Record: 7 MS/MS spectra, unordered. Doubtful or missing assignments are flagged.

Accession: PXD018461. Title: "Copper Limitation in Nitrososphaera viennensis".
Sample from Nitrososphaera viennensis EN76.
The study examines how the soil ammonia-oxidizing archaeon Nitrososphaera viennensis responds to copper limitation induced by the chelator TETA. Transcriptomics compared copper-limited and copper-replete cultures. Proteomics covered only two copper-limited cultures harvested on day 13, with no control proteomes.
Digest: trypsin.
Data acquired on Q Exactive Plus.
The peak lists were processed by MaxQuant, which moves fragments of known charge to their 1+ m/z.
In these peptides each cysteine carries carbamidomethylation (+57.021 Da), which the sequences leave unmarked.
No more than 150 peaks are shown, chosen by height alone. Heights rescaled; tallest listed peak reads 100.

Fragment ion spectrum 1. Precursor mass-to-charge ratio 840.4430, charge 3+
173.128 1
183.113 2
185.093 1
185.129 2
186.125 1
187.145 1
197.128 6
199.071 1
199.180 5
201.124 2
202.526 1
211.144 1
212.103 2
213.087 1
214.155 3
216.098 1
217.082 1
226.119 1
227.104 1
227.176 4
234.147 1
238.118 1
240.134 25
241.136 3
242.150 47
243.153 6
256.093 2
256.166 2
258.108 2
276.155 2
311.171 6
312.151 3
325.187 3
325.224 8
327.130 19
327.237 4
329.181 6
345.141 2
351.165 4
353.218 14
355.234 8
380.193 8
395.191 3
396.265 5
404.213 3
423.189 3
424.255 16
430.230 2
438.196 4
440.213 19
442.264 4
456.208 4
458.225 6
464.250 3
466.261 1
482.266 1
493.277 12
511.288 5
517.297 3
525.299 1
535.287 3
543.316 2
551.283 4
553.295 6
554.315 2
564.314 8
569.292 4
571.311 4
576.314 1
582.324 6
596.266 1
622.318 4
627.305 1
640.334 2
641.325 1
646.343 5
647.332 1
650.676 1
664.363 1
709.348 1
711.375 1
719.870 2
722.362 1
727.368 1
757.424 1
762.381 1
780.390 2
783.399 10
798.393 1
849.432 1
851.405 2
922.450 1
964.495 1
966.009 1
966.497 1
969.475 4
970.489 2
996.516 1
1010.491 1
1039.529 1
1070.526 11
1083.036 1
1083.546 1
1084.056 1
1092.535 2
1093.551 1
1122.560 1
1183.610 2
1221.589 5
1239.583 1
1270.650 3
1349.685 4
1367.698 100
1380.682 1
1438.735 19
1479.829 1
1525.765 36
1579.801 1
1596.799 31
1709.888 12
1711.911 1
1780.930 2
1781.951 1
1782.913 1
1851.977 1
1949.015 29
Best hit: GAILSEPAALASAPSITWHELQEK 99%
Chemical formula: C113H179N29O36
Calculated monoisotopic mass: 2518.3068 Da
Share of listed intensity explained: 71%
From protein: Uncharacterized protein (NVIE_012360, A0A060HFU1)
Measured neutral mass: 2518.307 Da
Order taken from the database: G1-I3, E23-K24
Labelled peaks:
m/z 173.128: internal LS-CO
m/z 183.113: internal LS-H2O
m/z 185.093: internal PS
m/z 185.129: internal AI
m/z 199.071: internal SE-H2O
m/z 199.180: internal IL-CO
m/z 201.124: internal LS
m/z 214.155: a3
m/z 217.082: internal SE
m/z 227.104: internal EP
m/z 227.176: internal IL
m/z 240.134: internal PAA
m/z 241.136: internal PAA 13C
m/z 242.150: b3
m/z 243.153: b3 13C
m/z 256.166: internal AAL
m/z 258.108: internal QE
m/z 276.155: y2
m/z 327.237: a4
m/z 353.218: internal PAAL
m/z 355.234: b4
m/z 380.193: internal HEL
m/z 404.213: y3
m/z 424.255: b5-H2O
m/z 442.264: b5
m/z 511.288: internal PAALAS
m/z 517.297: y4
m/z 543.316: a6
m/z 553.295: b6-H2O
m/z 571.311: b6
m/z 627.305: y10-NH3 2+
m/z 646.343: y5
m/z 719.870: y12 2+
m/z 722.362: internal PSITWH
m/z 783.399: y6
m/z 966.009: y18-H2O 2+
m/z 966.497: y18-NH3 2+
m/z 969.475: y7
m/z 1039.529: y19 2+
m/z 1070.526: y8
m/z 1083.036: y20 2+
m/z 1083.546: y20 2+ 13C
m/z 1084.056: y20 2+ 13C2
m/z 1183.610: y9
m/z 1270.650: y10
m/z 1349.685: y11-H2O
m/z 1367.698: y11
m/z 1438.735: y12
m/z 1525.765: y13
m/z 1596.799: y14
m/z 1709.888: y15
m/z 1780.930: y16
m/z 1851.977: y17
m/z 1949.015: y18

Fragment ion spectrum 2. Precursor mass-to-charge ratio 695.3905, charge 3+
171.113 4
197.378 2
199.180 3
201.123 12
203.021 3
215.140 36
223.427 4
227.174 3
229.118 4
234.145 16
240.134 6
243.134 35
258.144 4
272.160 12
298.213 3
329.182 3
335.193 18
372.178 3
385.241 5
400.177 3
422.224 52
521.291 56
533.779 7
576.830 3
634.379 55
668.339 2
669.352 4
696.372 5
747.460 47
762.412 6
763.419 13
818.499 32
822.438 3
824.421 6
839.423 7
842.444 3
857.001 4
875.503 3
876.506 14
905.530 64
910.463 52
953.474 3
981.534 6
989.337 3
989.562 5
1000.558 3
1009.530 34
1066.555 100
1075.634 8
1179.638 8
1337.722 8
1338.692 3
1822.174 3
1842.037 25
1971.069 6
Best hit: IEEVRPDAVGLSALLVSTSK 99%
Chemical formula: C91H158N24O31
Calculated monoisotopic mass: 2083.1525 Da
Share of listed intensity explained: 90%
From protein: Putative methionine synthase (metH, A0A060HMZ0)
Measured neutral mass: 2083.150 Da
Order taken from the database: V4-D7, S19-K20
Labelled peaks:
m/z 171.113: internal AV
m/z 199.180: internal LL-CO
m/z 201.123: internal LS
m/z 215.140: a2
m/z 227.174: internal LL
m/z 229.118: internal EV
m/z 234.145: y2
m/z 240.134: internal GLS-H2O
m/z 243.134: b2
m/z 258.144: internal GLS
m/z 272.160: internal LSA
m/z 298.213: internal ALL
m/z 329.182: internal GLSA
m/z 335.193: y3
m/z 372.178: b3
m/z 385.241: internal LSAL
m/z 422.224: y4
m/z 521.291: y5
m/z 533.779: b10 2+
m/z 634.379: y6
m/z 669.352: b13 2+
m/z 747.460: y7
m/z 818.499: y8
m/z 839.423: b7
m/z 857.001: y17 2+
m/z 875.503: b17 2+
m/z 905.530: y9
m/z 910.463: b8
m/z 981.534: a9
m/z 1009.530: b9
m/z 1066.555: b10
m/z 1075.634: y11
m/z 1179.638: b11
m/z 1337.722: b13
m/z 1842.037: y18
m/z 1971.069: y19

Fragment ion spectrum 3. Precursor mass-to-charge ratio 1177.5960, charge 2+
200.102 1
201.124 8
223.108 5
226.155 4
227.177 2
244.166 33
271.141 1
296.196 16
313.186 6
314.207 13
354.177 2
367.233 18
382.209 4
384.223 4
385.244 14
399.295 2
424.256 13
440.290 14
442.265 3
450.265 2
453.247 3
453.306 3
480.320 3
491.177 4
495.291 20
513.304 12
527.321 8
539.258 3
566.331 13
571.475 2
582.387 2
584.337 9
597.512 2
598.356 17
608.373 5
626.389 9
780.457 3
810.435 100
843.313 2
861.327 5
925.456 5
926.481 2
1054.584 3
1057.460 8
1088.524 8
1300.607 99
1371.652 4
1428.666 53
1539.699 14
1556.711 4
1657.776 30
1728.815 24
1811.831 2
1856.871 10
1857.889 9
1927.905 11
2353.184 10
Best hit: ISILAGAATQGAPDYDPDASPVPK 99%
Chemical formula: C104H164N26O36
Calculated monoisotopic mass: 2353.1802 Da
Share of listed intensity explained: 79%
From protein: Blue (Type 1) copper domain-containing protein (NVIE_029580, A0A060HUZ2)
Measured neutral mass: 2353.177 Da
Order taken from the database: I1-S2, G6-A7, P13-D14, P17-D18, P21-V22, P23-K24
Labelled peaks:
m/z 200.102: internal AGA
m/z 201.124: b2
m/z 226.155: y2-H2O
m/z 227.177: internal IL
m/z 244.166: y2
m/z 271.141: internal AGAA
m/z 296.196: b3-H2O
m/z 313.186: internal LAGA
m/z 314.207: b3
m/z 354.177: internal QGAP
m/z 385.244: internal SILA
m/z 440.290: y4
m/z 480.320: b5-H2O
m/z 491.177: internal PDYD
m/z 527.321: y5
m/z 598.356: y6
m/z 608.373: b7-H2O
m/z 626.389: b7
m/z 780.457: b9-H2O
m/z 810.435: y8
m/z 925.456: y9
m/z 1054.584: b12
m/z 1088.524: y10
m/z 1300.607: y12
m/z 1371.652: y13
m/z 1428.666: y14
m/z 1539.699: y15-NH3
m/z 1556.711: y15
m/z 1657.776: y16
m/z 1728.815: y17
m/z 1856.871: y19
m/z 1857.889: y19 13C
m/z 1927.905: y20

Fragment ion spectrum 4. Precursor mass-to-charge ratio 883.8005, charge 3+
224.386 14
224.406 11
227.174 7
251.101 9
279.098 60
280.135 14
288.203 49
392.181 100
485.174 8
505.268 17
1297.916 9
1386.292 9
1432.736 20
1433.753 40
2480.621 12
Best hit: DYLIVIGSLNEPAFVDDKTGVDLR 60%
Measured neutral mass: 2648.380 Da
Labelled peaks:
m/z 227.174: internal LI
m/z 251.101: a2
m/z 279.098: b2
m/z 288.203: y2
m/z 392.181: b3
m/z 505.268: b4
m/z 1432.736: y13

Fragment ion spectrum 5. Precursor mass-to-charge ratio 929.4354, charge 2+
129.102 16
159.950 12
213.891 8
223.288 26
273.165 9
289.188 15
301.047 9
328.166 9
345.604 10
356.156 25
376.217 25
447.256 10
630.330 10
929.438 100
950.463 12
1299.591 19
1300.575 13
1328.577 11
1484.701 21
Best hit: GSGTAGKDYAGDLSMASAAK 90%
Chemical formula: C76H124N22O30S
Calculated monoisotopic mass: 1856.8574 Da
Share of listed intensity explained: 68%
From protein: Large ribosomal subunit protein uL11 (rpl11p, A0A060HVY1)
Measured neutral mass: 1856.856 Da
Order taken from the database: G1-A5, G6-K7, D8-A10, G11-M15, A18-K20
Labelled peaks:
m/z 129.102: y1-H2O
m/z 289.188: y3
m/z 356.156: b5-H2O
m/z 376.217: y4
m/z 447.256: y5
m/z 929.438: parent 2+
m/z 950.463: y10
m/z 1299.591: y13
m/z 1484.701: y15

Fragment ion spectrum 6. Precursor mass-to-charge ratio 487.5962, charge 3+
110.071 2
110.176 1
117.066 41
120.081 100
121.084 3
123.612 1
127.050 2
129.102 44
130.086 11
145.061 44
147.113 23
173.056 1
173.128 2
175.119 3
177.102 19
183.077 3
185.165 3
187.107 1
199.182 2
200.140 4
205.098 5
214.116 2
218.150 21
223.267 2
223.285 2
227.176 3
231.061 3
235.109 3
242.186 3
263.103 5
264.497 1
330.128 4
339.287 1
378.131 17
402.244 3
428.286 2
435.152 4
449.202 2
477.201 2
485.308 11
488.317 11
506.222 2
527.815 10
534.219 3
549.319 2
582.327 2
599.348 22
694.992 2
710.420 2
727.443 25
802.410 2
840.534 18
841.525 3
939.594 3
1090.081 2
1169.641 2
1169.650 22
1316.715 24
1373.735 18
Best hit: SGFDDVIKNGPIAK 99%
Chemical formula: C65H105N17O21
Calculated monoisotopic mass: 1459.7671 Da
Share of listed intensity explained: 88%
From protein: Elongation factor 2 (fusA, A0A060HQK7)
Measured neutral mass: 1459.767 Da
Order taken from the database: P11-I12
Labelled peaks:
m/z 117.066: a2
m/z 120.081: imm F
m/z 121.084: imm F 13C
m/z 127.050: b2-H2O
m/z 129.102: y1-H2O
m/z 130.086: y1-NH3
m/z 145.061: b2
m/z 147.113: y1
m/z 177.102: internal GF-CO
m/z 200.140: y2-H2O
m/z 205.098: internal GF
m/z 218.150: y2
m/z 231.061: internal DD
m/z 235.109: internal FD-CO
m/z 242.186: internal IK
m/z 263.103: internal FD
m/z 330.128: internal DDV
m/z 378.131: internal FDD
m/z 428.286: y4
m/z 435.152: internal GFDD
m/z 485.308: y5
m/z 527.815: y10 2+
m/z 582.327: y6-NH3
m/z 599.348: y6
m/z 710.420: y7-NH3
m/z 727.443: y7
m/z 840.534: y8
m/z 939.594: y9
m/z 1169.650: y11
m/z 1316.715: y12
m/z 1373.735: y13

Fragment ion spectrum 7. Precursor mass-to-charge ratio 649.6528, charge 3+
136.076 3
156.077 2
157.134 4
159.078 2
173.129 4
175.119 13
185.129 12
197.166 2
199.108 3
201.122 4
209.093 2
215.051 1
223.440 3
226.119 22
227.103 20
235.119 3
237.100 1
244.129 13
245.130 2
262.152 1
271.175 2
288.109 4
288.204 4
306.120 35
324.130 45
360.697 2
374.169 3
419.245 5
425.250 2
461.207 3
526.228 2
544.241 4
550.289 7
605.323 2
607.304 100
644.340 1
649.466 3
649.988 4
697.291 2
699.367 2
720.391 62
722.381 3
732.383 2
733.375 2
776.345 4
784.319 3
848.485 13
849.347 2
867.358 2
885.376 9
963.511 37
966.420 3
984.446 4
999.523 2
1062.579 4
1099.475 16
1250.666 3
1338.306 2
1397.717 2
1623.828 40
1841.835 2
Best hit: GEHPEFSTVDKLGMMIR 99%
Chemical formula: C84H135N23O26S2
Calculated monoisotopic mass: 1945.9390 Da
Share of listed intensity explained: 84%
From protein: Putative digeranylgeranylglycerophospholipid reductase (NVIE_012510, A0A060HFV5)
Measured neutral mass: 1945.937 Da
Order taken from the database: G1-H3, P4-E5
Labelled peaks:
m/z 159.078: a2
m/z 173.129: internal TV-CO
m/z 175.119: y1
m/z 199.108: internal PE-CO
m/z 201.122: internal TV
m/z 209.093: internal PE-H2O
m/z 227.103: internal PE
m/z 235.119: internal HP
m/z 244.129: internal DK
m/z 245.130: internal MI
m/z 271.175: y2-NH3
m/z 288.204: y2
m/z 306.120: b3-H2O
m/z 324.130: b3
m/z 360.697: y6 2+
m/z 374.169: internal PEF
m/z 419.245: y3
m/z 461.207: internal PEFS
m/z 550.289: y4
m/z 607.304: y5
m/z 697.291: b6
m/z 699.367: y12 2+
m/z 720.391: y6
m/z 784.319: b7
m/z 848.485: y7
m/z 867.358: b8-H2O
m/z 885.376: b8
m/z 963.511: y8
m/z 966.420: b9-H2O
m/z 984.446: b9
m/z 1062.579: y9
m/z 1099.475: b10
m/z 1250.666: y11
m/z 1397.717: y12
m/z 1623.828: y14